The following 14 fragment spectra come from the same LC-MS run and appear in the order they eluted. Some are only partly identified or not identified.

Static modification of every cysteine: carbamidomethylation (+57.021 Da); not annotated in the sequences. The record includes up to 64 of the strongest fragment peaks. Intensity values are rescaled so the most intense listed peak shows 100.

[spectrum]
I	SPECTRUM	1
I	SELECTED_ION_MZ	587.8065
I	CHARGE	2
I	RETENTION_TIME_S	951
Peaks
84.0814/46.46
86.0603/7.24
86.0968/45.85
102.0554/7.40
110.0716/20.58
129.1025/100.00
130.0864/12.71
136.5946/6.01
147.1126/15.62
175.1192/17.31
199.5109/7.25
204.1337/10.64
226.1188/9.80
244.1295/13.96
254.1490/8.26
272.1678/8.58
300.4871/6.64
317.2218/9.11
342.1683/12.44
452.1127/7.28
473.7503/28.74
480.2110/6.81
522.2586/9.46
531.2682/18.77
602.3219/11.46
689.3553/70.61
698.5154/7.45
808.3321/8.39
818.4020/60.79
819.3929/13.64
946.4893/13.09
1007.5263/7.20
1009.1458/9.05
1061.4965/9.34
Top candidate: IDKESANIER 0.95
PTMs: none; Calculated mass: 1173.5990 Da; Cleavages seen: 6 of 9; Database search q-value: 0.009
Peak assignments: 689.3553 [y6] | 818.4020 [y7] | 84.0814 [Imm-K-NH3] | 86.0968 [Imm-L/I] | 473.7503 [y8^2+] | 531.2682 [y9^2+] | 175.1192 [y1] | 244.1295 [DK internal] | 946.4893 [y8] | 602.3219 [y5] | 522.2586 [y9-H2O^2+] | 102.0554 [Imm-E]

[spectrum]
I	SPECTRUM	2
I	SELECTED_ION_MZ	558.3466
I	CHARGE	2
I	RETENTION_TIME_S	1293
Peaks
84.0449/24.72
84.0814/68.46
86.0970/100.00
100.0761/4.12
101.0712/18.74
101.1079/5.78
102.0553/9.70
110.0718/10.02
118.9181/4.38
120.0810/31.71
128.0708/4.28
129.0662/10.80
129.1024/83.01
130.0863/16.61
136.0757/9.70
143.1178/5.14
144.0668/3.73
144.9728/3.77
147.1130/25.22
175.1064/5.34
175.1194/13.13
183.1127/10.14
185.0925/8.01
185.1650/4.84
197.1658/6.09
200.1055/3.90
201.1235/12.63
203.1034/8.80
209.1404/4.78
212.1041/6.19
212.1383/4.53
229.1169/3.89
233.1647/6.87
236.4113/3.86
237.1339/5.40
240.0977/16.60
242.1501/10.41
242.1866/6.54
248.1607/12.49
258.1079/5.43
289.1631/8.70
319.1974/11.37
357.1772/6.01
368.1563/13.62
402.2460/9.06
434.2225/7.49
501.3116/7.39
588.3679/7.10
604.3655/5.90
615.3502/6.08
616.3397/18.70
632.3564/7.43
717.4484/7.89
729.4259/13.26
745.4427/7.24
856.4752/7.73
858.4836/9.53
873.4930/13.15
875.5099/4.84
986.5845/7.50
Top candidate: none found

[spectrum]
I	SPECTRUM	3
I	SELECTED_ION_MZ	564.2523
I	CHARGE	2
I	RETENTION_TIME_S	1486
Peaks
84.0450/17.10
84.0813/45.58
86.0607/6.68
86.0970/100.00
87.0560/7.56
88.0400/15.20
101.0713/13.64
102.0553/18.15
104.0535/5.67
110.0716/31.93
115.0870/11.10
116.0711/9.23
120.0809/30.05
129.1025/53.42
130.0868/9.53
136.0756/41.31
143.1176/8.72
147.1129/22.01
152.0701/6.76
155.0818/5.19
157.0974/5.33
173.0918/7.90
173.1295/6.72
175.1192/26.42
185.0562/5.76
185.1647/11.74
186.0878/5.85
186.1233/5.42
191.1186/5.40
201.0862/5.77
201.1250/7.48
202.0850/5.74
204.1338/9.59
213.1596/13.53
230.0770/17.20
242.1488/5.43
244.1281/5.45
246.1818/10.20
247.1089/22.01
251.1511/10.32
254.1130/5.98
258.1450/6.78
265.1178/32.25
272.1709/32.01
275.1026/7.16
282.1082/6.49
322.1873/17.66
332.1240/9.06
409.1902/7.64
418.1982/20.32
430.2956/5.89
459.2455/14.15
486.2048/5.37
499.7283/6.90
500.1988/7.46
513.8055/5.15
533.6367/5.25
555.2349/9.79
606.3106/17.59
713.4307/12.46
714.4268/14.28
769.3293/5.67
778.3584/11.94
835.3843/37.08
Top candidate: EYGGDFHFR 0.98
PTMs: none; Calculated mass: 1126.4832 Da; Cleavages seen: 7 of 8; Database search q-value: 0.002
Peak assignments: 136.0756 [Imm-Y] | 835.3843 [y7] | 265.1178 [a2] | 110.0716 [Imm-H] | 120.0809 [Imm-F] | 175.1192 [y1] | 418.1982 [y7^2+] | 102.0553 [a1] | 322.1873 [y2] | 606.3106 [y4] | 230.0770 [GGD internal] | 84.0450 [Imm-E-H2O] | 88.0400 [Imm-D] | 459.2455 [y3] | 778.3584 [y6] | 332.1240 [b3-H2O] | 409.1902 [y7-H2O^2+] | 275.1026 [b2-H2O] | 499.7283 [y8^2+]

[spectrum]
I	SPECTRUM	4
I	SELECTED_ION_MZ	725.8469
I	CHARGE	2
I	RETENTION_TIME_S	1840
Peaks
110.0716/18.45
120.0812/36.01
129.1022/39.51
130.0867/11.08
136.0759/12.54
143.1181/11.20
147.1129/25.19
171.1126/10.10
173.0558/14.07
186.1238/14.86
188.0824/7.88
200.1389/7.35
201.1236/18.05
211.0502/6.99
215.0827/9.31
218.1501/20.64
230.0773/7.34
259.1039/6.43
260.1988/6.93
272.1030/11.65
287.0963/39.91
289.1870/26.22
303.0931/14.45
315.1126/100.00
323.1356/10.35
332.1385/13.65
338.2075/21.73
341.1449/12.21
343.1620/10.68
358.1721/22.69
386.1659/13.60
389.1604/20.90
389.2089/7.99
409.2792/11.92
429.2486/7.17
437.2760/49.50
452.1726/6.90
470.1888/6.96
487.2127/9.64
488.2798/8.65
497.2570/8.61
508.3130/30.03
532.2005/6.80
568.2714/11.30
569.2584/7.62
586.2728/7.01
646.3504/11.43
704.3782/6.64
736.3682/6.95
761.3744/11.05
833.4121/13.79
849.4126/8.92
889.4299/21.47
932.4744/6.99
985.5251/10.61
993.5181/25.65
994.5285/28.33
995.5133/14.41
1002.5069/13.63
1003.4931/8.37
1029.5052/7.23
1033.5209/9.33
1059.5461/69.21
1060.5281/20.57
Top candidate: unknown

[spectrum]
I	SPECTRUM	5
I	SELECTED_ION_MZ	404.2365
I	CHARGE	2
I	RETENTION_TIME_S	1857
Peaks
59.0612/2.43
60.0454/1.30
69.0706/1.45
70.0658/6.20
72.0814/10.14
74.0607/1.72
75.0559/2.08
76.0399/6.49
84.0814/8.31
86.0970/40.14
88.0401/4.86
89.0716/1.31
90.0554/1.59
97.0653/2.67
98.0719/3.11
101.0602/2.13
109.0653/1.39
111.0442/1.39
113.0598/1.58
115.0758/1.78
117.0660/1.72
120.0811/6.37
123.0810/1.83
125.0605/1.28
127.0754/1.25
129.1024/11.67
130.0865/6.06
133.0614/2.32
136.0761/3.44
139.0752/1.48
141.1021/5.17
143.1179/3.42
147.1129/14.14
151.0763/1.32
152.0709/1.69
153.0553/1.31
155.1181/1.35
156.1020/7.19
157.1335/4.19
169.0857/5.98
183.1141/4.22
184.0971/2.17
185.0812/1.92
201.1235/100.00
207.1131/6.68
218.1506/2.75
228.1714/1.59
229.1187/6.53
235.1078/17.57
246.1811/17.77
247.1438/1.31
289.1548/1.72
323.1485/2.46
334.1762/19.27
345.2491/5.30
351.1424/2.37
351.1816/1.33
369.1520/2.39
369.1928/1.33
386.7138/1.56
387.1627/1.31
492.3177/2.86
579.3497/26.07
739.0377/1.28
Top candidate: DISFVVK 0.90
PTMs: none; Calculated mass: 806.4538 Da; Cleavages seen: 5 of 6; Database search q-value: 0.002
Peak assignments: 201.1235 [a2] | 86.0970 [Imm-L/I] | 579.3497 [y5] | 334.1762 [SFV internal] | 246.1811 [y2] | 235.1078 [SF internal] | 147.1129 [y1] | 129.1024 [y1-H2O] | 72.0814 [Imm-V] | 84.0814 [Imm-K-NH3] | 207.1131 [SF-CO internal] | 229.1187 [b2] | 120.0811 [Imm-F] | 130.0865 [y1-NH3] | 345.2491 [y3] | 88.0401 [a1] | 492.3177 [y4] | 228.1714 [y2-H2O] | 247.1438 [FV internal] | 60.0454 [Imm-S]

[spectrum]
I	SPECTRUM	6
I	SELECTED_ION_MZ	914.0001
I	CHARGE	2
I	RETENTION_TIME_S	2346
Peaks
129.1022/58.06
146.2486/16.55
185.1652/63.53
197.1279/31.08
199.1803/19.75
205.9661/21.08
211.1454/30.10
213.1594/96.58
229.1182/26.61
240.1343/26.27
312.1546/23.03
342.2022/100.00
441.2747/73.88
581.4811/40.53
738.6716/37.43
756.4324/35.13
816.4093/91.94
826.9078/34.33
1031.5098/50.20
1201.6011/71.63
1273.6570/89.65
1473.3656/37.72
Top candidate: not identified

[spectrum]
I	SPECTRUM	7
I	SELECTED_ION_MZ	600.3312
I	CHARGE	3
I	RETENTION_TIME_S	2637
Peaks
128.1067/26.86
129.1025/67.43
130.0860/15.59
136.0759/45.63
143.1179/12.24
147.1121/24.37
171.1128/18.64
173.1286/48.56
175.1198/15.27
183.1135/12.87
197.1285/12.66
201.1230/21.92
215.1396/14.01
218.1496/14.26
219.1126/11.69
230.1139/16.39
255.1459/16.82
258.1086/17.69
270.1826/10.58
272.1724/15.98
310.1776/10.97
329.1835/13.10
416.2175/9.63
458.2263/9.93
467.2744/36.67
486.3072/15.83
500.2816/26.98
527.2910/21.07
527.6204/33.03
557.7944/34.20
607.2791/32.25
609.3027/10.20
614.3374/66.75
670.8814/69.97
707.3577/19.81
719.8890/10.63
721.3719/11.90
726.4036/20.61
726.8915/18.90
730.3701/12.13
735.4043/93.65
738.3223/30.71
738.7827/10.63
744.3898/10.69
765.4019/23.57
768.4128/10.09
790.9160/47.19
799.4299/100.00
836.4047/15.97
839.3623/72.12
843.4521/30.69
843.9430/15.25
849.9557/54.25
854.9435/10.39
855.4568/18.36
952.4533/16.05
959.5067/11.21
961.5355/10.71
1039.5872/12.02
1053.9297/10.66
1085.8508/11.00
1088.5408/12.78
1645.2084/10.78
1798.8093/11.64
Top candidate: IGVVQLTEHAALDAAYK 0.90
PTMs: none; Calculated mass: 1797.9625 Da; Cleavages seen: 7 of 16; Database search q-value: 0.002
Peak assignments: 129.1025 [y1-H2O] | 136.0759 [Imm-Y] | 843.4521 [y16^2+] | 147.1121 [y1] | 765.4019 [y14^2+] | 707.3577 [y13-NH3^2+] | 171.1128 [b2] | 130.0860 [y1-NH3] | 1088.5408 [y10] | 143.1179 [a2] | 959.5067 [y9] | 310.1776 [y2] | 270.1826 [b3]

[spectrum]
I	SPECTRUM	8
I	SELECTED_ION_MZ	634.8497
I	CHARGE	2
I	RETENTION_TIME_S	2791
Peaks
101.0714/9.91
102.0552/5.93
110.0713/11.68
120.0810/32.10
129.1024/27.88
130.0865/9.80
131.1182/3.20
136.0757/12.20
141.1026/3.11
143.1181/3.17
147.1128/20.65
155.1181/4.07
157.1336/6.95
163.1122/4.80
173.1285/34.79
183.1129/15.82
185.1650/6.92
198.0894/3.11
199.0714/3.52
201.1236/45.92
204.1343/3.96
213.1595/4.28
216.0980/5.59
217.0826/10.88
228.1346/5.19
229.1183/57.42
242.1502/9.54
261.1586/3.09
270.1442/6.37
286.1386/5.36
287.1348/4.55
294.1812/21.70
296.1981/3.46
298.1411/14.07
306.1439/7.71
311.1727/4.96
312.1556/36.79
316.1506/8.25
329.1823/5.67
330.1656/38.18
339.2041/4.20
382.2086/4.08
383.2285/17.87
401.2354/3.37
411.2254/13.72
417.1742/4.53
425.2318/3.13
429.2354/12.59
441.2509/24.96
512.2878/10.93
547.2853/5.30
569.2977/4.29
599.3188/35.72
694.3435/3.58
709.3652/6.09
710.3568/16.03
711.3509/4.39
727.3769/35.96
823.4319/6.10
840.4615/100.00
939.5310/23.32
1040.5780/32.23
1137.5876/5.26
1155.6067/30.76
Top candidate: no confident match

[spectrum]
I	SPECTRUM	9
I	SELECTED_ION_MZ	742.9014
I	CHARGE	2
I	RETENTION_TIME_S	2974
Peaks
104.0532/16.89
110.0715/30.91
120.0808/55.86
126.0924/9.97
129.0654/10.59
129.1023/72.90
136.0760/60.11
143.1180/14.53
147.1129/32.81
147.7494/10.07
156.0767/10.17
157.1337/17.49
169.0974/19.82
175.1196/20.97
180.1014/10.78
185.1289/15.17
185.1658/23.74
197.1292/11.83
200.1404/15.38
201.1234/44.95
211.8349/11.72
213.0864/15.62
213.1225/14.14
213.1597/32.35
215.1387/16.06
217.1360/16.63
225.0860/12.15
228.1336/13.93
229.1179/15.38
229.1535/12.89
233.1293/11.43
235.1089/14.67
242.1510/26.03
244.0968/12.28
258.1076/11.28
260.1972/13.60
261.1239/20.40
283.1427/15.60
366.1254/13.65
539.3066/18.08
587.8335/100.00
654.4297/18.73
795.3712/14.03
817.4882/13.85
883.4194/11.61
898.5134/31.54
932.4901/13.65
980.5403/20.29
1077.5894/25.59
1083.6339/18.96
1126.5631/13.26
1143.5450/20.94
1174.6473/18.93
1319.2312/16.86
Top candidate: YFPPYYAVPVIR 0.90
PTMs: none; Calculated mass: 1483.7864 Da; Cleavages seen: 6 of 11; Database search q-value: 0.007
Peak assignments: 587.8335 [y10^2+] | 136.0760 [Imm-Y] | 120.0808 [Imm-F] | 1077.5894 [y9] | 175.1196 [y1] | 980.5403 [y8] | 1174.6473 [y10] | 654.4297 [y6] | 539.3066 [y9^2+] | 283.1427 [a2] | 817.4882 [y7]

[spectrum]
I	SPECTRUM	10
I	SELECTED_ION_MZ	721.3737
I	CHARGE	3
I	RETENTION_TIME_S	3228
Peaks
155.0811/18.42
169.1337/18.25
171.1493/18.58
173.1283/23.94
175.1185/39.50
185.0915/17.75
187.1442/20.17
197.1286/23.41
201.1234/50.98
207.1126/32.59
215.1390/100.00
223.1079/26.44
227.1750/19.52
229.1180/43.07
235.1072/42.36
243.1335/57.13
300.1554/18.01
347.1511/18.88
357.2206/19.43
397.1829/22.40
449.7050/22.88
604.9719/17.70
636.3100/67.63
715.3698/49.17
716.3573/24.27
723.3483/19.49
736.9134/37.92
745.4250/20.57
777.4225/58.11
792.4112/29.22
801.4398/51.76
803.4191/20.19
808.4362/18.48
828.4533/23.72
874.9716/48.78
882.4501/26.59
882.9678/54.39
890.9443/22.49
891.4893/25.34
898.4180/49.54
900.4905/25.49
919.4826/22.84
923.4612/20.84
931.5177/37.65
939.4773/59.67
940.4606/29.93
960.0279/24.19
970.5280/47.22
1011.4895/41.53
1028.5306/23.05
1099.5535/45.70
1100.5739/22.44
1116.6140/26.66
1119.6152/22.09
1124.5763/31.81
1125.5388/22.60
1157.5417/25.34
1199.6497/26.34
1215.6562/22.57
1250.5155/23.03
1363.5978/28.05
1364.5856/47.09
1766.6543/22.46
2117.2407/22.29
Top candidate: IHEFGAQDLIVFGVPSYGGR 0.90
PTMs: none; Calculated mass: 2161.0956 Da; Cleavages seen: 7 of 19; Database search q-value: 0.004
Peak assignments: 636.3100 [y6] | 939.4773 [y9] | 882.9678 [y17-H2O^2+] | 898.4180 [b8] | 715.3698 [precursor-H2O^3+] | 1011.4895 [b9] | 175.1185 [y1] | 1124.5763 [b10] | 792.4112 [y8] | 449.7050 [b8^2+] | 803.4191 [b15-H2O^2+]

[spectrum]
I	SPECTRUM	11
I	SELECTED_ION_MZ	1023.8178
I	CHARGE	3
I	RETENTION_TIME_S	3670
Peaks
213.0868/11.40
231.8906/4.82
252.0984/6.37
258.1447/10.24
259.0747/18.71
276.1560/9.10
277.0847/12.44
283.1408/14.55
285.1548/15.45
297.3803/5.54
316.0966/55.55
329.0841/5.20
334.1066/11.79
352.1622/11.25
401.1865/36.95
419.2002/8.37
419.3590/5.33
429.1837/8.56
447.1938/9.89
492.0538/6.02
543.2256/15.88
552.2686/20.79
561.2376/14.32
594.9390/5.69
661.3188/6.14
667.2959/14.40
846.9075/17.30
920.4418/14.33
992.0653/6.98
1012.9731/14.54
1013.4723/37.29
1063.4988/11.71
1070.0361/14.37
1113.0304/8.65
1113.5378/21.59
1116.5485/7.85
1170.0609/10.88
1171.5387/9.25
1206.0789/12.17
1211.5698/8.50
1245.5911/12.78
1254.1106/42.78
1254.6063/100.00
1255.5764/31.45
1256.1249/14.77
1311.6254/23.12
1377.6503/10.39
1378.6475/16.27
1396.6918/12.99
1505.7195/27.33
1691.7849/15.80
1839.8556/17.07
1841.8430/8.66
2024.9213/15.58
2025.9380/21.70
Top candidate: no peptide assigned

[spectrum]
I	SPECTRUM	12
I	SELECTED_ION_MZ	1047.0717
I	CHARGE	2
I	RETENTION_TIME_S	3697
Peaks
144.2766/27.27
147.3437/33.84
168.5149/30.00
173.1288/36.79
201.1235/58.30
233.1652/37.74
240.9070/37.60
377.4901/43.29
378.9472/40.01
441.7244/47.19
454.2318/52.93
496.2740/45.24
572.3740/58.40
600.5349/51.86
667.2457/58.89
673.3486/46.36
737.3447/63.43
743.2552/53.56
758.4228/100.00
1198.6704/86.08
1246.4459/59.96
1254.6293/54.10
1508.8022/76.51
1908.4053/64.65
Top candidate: SIIEAAFYGNNVIEVVNLK 0.60
Peak assignments: 1198.6704 [y11] | 1508.8022 [y13] | 572.3740 [y5] | 201.1235 [b2] | 496.2740 [b5-H2O] | 173.1288 [a2]

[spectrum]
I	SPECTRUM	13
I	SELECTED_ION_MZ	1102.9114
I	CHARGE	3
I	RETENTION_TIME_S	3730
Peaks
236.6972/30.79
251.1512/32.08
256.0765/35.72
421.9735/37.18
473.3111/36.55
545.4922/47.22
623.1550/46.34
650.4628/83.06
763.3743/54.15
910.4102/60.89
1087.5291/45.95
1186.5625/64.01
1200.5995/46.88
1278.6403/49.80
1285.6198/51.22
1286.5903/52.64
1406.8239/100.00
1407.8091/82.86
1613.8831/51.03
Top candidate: KPVIIVPTIASTDAPCSALSVIYTDDGVFEK 0.60
Peak assignments: 1406.8239 [b14] | 650.4628 [b6] | 1186.5625 [y10] | 910.4102 [y8] | 1285.6198 [y11]

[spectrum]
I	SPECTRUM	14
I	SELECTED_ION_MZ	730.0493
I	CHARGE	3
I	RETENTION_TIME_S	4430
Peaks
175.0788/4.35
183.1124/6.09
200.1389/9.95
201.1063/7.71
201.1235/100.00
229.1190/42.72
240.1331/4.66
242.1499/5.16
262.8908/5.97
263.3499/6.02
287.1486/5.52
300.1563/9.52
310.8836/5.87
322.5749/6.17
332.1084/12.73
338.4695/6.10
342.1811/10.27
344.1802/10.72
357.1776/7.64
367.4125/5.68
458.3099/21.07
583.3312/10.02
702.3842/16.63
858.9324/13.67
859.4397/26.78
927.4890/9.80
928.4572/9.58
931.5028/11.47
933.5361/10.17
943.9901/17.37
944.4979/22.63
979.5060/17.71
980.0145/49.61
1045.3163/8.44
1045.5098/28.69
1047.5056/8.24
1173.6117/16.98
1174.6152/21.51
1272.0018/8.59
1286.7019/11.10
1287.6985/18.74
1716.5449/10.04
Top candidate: no reliable match

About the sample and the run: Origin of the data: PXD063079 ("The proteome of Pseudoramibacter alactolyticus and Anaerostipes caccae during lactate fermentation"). Species listed for the study: Anaerostipes caccae and Pseudoramibacter alactolyticus. Proteomics of the chain-elongating bacteria Pseudoramibacter alactolyticus and Anaerostipes caccae grown on lactate with added acetate. For P. alactolyticus, the effect of leaving out acetate on the soluble proteome was also tested by comparing cultures grown on lactate with and without acetate. Sample details: material: cells; time: mid-exponential phase. The peptides result from digestion with trypsin. Mass spectrometer: Q Exactive. Fragmentation method: HCD.